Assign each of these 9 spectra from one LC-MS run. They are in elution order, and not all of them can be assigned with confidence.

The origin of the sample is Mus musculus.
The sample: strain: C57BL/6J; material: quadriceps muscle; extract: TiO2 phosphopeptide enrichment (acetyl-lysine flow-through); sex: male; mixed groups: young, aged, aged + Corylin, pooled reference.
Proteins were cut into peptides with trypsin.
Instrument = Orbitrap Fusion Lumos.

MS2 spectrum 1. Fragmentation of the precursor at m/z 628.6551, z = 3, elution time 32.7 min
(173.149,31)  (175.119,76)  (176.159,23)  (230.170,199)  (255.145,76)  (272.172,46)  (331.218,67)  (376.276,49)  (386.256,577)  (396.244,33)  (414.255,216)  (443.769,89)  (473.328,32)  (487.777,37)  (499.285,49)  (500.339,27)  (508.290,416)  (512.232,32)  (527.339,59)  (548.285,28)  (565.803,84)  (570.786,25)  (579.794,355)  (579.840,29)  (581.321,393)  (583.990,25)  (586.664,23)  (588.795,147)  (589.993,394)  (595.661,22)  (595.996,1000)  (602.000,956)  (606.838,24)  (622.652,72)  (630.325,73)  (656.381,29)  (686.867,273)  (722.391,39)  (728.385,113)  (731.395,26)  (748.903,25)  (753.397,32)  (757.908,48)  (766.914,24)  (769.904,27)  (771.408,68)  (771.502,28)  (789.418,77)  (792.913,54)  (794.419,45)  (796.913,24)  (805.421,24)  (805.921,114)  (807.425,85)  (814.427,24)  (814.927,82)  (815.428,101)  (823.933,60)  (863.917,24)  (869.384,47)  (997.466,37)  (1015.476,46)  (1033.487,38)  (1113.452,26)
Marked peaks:
  175.119 y1 +R
  272.172 y2 +P
  771.502 y5 +AK[+229.1629]A
  386.256 y5^2
  443.769 y6^2 +D
  508.290 y7^2 +E
  565.803 y8^2 +D
  630.325 y9^2 +E
  686.867 y10^2 +I
  331.218 b1 +[+229.1629]-T
  512.232 b2 +T[+79.9663]
  869.384 b5 +IED
  1113.452 b7 +ED
  255.145 y2-17
  499.285 y7-18^2
  728.385 y11-98^2
  414.255 b2-98
  527.339 b3-98
  656.381 b4-98
  771.408 b5-98
  1015.476 b7-98
  722.391 b9-98^2
  757.908 b10-98^2
  595.996 parent-98^3
  622.652 parent-18^3
  500.339 internal AK[+229.1629]A
  230.170 tag ion
Rank 1: [+229.1629]-TT[+79.9663]IEDEDAK[+229.1629]APR, probability 0.99
Modifications: a TMT 6/10/11-plex tag on the N-terminus, phosphorylation on T2 and a TMT 6/10/11-plex tag on K9
Source protein: calcium/calmodulin-dependent protein kinase (Camk2b, Q5SVJ0)
Cleavage: one end was not made by the enzyme

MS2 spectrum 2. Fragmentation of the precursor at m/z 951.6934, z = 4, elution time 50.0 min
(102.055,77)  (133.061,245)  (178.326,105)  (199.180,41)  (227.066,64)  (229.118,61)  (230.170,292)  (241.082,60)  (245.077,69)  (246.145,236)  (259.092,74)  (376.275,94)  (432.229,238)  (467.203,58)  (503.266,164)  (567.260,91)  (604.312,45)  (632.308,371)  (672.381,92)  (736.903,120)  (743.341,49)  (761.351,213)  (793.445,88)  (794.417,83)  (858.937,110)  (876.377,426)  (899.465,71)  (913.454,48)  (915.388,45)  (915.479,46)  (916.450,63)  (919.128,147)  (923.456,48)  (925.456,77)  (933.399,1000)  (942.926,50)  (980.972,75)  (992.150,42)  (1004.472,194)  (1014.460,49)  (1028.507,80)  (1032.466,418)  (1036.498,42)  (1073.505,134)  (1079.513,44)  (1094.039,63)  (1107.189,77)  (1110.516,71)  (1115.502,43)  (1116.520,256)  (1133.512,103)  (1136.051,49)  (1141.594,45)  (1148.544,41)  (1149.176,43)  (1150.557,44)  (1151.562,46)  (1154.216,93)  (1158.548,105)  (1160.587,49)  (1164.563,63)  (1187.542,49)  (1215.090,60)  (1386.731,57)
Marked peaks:
  133.061 y1 +N
  246.145 y2 +L
  1386.731 y10
  432.229 b2 +[+229.1629]-SD
  503.266 b3 +A
  632.308 b4 +E
  761.351 b5 +E
  876.377 b6 +D
  933.399 b7 +G
  1032.466 b8 +V
  1133.512 b9 +T
  1149.176 b25^3
  229.118 y2-17
  1151.562 y16-17^2
  743.341 b5-18
  915.388 b7-18
  1014.460 b8-18
  1115.502 b9-18
  604.312 a4
  1004.472 a8
  227.066 internal ED-18
  241.082 internal EE-18
  245.077 internal ED
  259.092 internal EE
  899.465 internal PK[+229.1629]AEED
  102.055 E immonium
  230.170 tag ion
Rank 1: [+229.1629]-SDAEEDGVTGS[+79.9663]QDEEDSK[+229.1629]PK[+229.1629]AEEDEILN, probability 0.45; else [+229.1629]-SDAEEDGVTGSQDEEDS[+79.9663]K[+229.1629]PK[+229.1629]AEEDEILN, probability 0.40
Source protein: Calnexin (Canx, P35564)

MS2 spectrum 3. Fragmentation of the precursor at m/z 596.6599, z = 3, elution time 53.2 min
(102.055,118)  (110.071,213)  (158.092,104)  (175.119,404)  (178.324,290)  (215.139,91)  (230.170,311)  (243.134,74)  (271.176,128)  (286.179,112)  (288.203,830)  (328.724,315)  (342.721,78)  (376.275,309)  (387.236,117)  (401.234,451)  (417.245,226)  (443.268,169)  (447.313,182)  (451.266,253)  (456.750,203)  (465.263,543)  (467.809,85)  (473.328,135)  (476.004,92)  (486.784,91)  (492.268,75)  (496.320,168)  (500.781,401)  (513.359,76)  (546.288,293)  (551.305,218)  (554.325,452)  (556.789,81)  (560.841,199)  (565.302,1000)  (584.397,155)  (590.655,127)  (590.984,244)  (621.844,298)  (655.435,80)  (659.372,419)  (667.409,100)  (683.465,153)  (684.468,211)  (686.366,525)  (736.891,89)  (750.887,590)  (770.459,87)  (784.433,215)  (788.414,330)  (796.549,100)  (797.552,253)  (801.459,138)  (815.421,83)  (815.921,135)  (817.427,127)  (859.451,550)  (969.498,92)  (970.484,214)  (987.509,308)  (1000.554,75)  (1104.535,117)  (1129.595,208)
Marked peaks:
  175.119 y1 +R
  288.203 y2 +L
  417.245 y3 +E
  546.288 y4 +E
  659.372 y5 +I
  788.414 y6 +E
  859.451 y7 +A
  987.509 y8 +Q
  286.179 b3^2 +[+229.1629]-RAN
  801.459 b5 +VM
  401.234 b5^2
  465.263 b6^2 +Q
  1000.554 b7 +A
  500.781 b7^2
  1129.595 b8 +E
  565.302 b8^2
  621.844 b9^2 +I
  686.366 b10^2 +E
  750.887 b11^2 +E
  158.092 y1-17
  271.176 y2-17
  969.498 y8-18
  970.484 y8-17
  554.325 b3-17
  784.433 b5-17
  456.750 b6-17^2
  492.268 b7-17^2
  556.789 b8-17^2
  590.655 parent-18^3
  590.984 parent-17^3
  215.139 internal EI-28
  243.134 internal EI
  102.055 E immonium
  230.170 tag ion
Rank 1: [+229.1629]-RANVMQAEIEELR, probability 0.75

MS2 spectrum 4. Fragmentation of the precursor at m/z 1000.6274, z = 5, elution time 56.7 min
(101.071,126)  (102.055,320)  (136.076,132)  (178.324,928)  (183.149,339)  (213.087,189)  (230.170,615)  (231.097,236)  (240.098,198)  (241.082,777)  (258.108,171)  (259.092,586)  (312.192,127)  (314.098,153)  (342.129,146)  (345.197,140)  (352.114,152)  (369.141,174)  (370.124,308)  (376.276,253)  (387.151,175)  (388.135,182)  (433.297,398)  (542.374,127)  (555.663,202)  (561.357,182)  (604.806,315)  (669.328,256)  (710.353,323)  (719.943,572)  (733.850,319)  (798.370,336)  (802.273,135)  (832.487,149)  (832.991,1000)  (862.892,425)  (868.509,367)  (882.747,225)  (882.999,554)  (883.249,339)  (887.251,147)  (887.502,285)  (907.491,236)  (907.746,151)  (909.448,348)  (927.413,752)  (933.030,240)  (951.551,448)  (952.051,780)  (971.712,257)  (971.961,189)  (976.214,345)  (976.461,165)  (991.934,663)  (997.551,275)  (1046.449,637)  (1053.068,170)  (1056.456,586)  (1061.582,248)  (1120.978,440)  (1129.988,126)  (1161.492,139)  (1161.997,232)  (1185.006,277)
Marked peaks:
  376.276 y1 +K[+229.1629]
  433.297 y2 +G
  561.357 y3 +Q
  710.353 y4 +C[+45.9877]
  909.448 y6 +AQ
  345.197 b1 +[+229.1629]-D
  604.806 b6^2
  669.328 b7^2 +E
  733.850 b8^2 +E
  798.370 b9^2 +E
  862.892 b10^2 +E
  927.413 b11^2 +E
  991.934 b12^2 +E
  1056.456 b13^2 +E
  1120.978 b14^2 +E
  1185.006 b15^2 +Q
  1046.449 y16-98^2
  1161.492 y18-98^2
  312.192 internal PIT
  369.141 internal EEQ-18
  370.124 internal EEE-18
  387.151 internal EEQ
  388.135 internal EEE
  101.071 Q immonium
  102.055 E immonium
  230.170 tag ion
  1161.997 y18-98^2 iso1
Rank 1: [+229.1629]-DLC[+45.9877]EK[+229.1629]DEEEEEEEEQPITEPNS[+79.9663]EEEREDDAQC[+45.9877]QGK[+229.1629] at M+1, probability 0.95; else [+229.1629]-DLC[+45.9877]EK[+229.1629]DEEEEEEEEQPIT[+79.9663]EPNSEEEREDDAQC[+45.9877]QGK[+229.1629] at M+1, probability 0.05
Modifications: a TMT 6/10/11-plex tag on the N-terminus, methylthio (MMTS) blocking on C3, a TMT 6/10/11-plex tag on K5, phosphorylation on S22, methylthio (MMTS) blocking on C32 and a TMT 6/10/11-plex tag on K35
Source protein: FH1/FH2 domain-containing protein 3 (Fhod3, Q76LL6)

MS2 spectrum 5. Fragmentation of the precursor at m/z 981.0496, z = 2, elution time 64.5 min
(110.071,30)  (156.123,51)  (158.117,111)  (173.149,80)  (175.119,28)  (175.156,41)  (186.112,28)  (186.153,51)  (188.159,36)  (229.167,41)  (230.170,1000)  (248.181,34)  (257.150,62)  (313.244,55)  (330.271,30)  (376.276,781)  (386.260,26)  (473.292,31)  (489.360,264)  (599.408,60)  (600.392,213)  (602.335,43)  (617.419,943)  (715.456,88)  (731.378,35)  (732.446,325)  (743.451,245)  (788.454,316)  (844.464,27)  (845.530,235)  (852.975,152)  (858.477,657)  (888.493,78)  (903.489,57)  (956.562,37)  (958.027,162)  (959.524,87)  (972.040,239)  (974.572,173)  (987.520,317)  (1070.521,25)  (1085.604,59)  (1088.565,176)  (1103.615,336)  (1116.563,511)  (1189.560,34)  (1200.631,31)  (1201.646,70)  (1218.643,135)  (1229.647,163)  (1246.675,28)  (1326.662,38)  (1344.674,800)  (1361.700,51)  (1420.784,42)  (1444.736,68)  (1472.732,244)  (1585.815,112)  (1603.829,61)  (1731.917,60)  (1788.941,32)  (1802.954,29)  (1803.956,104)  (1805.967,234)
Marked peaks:
  376.276 y1 +K[+229.1629]
  489.360 y2 +L
  617.419 y3 +Q
  732.446 y4 +D
  845.530 y5 +I
  974.572 y6 +E
  1103.615 y7 +E
  1218.643 y8 +D
  743.451 b4
  858.477 b5 +D
  987.520 b6 +E
  1116.563 b7 +E
  1229.647 b8 +I
  1344.674 b9 +D
  1472.732 b10 +Q
  1585.815 b11 +L
  599.408 y3-18
  600.392 y3-17
  956.562 y6-18
  1085.604 y7-18
  1200.631 y8-18
  1326.662 b9-18
  715.456 a4
  959.524 a6
  1088.565 a7
  1201.646 a8
  1444.736 a10
  972.040 parent-18^2
  230.170 tag ion
Rank 1: [+229.1629]-IAEK[+72.0211]DEEIDQLK[+229.1629], probability 0.75

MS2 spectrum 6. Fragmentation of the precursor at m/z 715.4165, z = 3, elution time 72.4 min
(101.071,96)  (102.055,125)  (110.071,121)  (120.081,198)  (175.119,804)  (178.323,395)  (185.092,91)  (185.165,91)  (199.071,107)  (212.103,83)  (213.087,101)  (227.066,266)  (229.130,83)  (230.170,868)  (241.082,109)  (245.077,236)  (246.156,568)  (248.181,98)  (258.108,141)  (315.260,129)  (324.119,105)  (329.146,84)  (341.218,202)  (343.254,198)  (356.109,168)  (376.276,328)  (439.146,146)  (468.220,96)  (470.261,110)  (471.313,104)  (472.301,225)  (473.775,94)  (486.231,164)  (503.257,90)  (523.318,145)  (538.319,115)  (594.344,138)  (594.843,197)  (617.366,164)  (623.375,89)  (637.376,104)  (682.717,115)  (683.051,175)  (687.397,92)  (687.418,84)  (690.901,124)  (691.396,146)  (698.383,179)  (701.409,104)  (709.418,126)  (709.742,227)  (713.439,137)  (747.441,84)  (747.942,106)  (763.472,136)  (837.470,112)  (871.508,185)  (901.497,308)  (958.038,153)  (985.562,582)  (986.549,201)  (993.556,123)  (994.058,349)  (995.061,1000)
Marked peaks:
  175.119 y1 +R
  538.319 y7^2
  837.470 y12^2
  901.497 y13^2 +Q
  343.254 b1 +[+229.1629]-I
  471.313 b2 +Q
  713.439 b4 +LE
  763.472 b9^2
  871.508 b11^2 +SE
  985.562 b13^2 +ID
  315.260 a1
  709.418 parent-18^3
  709.742 parent-17^3
  470.261 internal LELN
  101.071 Q immonium
  102.055 E immonium
  230.170 tag ion
Rank 1: [+229.1629]-IQLELNQ[+0.9840]VK[+229.1629]SEIDR, probability 0.55; else [+229.1629]-IQLELN[+0.9840]QVK[+229.1629]SEIDR, probability 0.45

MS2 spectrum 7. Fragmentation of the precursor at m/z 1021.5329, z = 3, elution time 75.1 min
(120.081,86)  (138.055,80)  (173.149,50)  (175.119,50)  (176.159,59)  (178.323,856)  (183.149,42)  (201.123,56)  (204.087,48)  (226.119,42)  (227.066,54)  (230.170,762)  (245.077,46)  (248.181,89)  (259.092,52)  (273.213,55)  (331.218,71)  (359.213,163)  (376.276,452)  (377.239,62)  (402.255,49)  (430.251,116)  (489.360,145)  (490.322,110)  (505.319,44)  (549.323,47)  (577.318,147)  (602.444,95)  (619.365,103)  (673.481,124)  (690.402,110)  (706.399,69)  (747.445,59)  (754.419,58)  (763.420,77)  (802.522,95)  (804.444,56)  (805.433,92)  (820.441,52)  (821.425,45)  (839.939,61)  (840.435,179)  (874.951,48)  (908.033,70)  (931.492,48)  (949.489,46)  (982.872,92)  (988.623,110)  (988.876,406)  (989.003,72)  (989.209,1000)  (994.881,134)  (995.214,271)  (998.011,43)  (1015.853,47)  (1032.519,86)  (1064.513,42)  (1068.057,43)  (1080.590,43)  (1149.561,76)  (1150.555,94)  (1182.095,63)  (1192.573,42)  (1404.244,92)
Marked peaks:
  376.276 y1 +K[+229.1629]
  489.360 y2 +I
  602.444 y3 +L
  673.481 y4 +A
  802.522 y5 +E
  988.623 y7 +SV
  359.213 b1 +[+229.1629]-E
  430.251 b2 +A
  577.318 b3 +F
  690.402 b4 +L
  805.433 b5 +N[+0.9840]
  1150.555 b8 +TED
  840.435 b11^2 +K[+229.1629]GD
  908.033 y13-98^2
  1080.590 y16-98^2
  931.492 b13-98^2
  989.003 b14-98^2
  1032.519 b15-98^2
  1182.095 b18-98^2
  331.218 a1
  402.255 a2
  549.323 a3
  988.876 parent-98^3
  1015.853 parent-17^3
  120.081 F immonium
  230.170 tag ion
  989.209 parent-98^3 iso1
Rank 1: [+229.1629]-EAFLN[+0.9840]TEDK[+229.1629]GDS[+79.9663]LDSVEALIK[+229.1629], probability 0.85
Modifications: a TMT 6/10/11-plex tag on the N-terminus, deamidation on N5, a TMT 6/10/11-plex tag on K9, phosphorylation on S12 and a TMT 6/10/11-plex tag on K21
Source protein: Spectrin alpha chain, non-erythrocytic 1 (Sptan1, P16546)

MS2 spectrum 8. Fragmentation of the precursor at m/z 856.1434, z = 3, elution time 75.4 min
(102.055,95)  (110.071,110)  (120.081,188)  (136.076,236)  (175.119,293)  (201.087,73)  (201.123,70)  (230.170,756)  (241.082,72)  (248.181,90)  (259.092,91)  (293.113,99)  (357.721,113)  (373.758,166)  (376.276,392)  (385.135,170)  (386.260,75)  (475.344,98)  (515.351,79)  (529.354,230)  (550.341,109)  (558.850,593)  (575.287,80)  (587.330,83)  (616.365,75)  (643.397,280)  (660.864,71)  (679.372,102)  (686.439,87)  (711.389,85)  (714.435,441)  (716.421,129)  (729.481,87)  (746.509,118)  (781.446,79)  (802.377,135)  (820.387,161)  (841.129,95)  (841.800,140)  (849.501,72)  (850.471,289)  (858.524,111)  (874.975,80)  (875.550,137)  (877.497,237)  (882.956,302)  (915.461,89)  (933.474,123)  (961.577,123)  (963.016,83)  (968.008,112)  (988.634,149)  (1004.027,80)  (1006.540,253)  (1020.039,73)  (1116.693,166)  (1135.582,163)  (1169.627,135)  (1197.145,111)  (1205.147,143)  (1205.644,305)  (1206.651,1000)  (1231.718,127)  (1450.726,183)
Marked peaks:
  175.119 y1 +R
  746.509 y4 +TLK[+229.1629]
  373.758 y4^2
  875.550 y5 +E
  988.634 y6 +L
  1116.693 y7 +Q
  558.850 y7^2
  1231.718 y8 +D
  616.365 y8^2
  716.421 y10^2 +SL
  529.354 b2 +[+229.1629]-VK[+72.0211]
  643.397 b3 +N
  714.435 b4 +A
  357.721 b4^2
  877.497 b5 +Y
  1006.540 b6 +E
  1135.582 b7 +E
  1450.726 b10 +SLD
  515.351 y2-17
  729.481 y4-17
  858.524 y5-17
  550.341 y7-17^2
  686.439 a4
  849.501 a5
  850.471 parent-17^3
  201.123 internal SL
  241.082 internal EE-18
  259.092 internal EE
  293.113 internal YE
  102.055 E immonium
  136.076 Y immonium
  230.170 tag ion
Rank 1: [+229.1629]-VK[+72.0211]NAYEESLDQLETLK[+229.1629]R, probability 0.75

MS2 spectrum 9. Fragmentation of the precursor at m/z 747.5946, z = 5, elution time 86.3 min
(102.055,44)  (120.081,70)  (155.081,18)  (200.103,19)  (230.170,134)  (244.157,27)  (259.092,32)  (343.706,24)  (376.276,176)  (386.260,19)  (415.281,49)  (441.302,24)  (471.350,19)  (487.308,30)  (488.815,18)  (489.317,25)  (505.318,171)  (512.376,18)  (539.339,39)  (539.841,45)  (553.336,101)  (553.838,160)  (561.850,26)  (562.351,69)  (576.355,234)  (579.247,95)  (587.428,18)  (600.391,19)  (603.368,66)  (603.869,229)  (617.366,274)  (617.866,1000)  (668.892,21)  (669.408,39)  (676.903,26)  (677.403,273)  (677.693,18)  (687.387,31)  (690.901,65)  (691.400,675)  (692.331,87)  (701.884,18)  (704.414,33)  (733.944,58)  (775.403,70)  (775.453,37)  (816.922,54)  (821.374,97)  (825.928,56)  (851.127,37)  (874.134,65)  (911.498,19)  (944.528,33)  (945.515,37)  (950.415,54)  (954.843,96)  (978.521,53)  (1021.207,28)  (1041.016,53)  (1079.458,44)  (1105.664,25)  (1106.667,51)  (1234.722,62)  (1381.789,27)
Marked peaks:
  376.276 y1 +K[+229.1629]
  505.318 y2 +E
  576.355 y3 +A
  704.414 y4 +Q
  775.453 y5 +A
  579.247 b3 +[+229.1629]-C[+45.9877]AE
  692.331 b4 +L
  821.374 b5 +E
  950.415 b6 +E
  1079.458 b7 +E
  775.403 b9^2 +LK[+229.1629]
  825.928 b10^2 +T
  487.308 y2-18
  244.157 y2-18^2
  687.387 y4-17
  343.706 y4-18^2
  816.922 b10-18^2
  600.391 internal ELK[+229.1629]
  102.055 E immonium
  230.170 tag ion
Rank 1: [+229.1629]-C[+45.9877]AELEEELK[+229.1629]TVTNN[+0.9840]LK[+229.1629]S[+79.9663]LEAQAEK[+229.1629], probability 0.25; else [+229.1629]-C[+45.9877]AELEEELK[+229.1629]TVTN[+0.9840]NLK[+229.1629]S[+79.9663]LEAQAEK[+229.1629], probability 0.25; else [+229.1629]-C[+45.9877]AELEEELK[+229.1629]TVTNNLK[+229.1629]S[+79.9663]LEAQAEK[+229.1629] at M+1, probability 0.25; else [+229.1629]-C[+45.9877]AELEEELK[+229.1629]TVT[+79.9663]NNLK[+229.1629]SLEAQAEK[+229.1629] at M+1, probability 0.10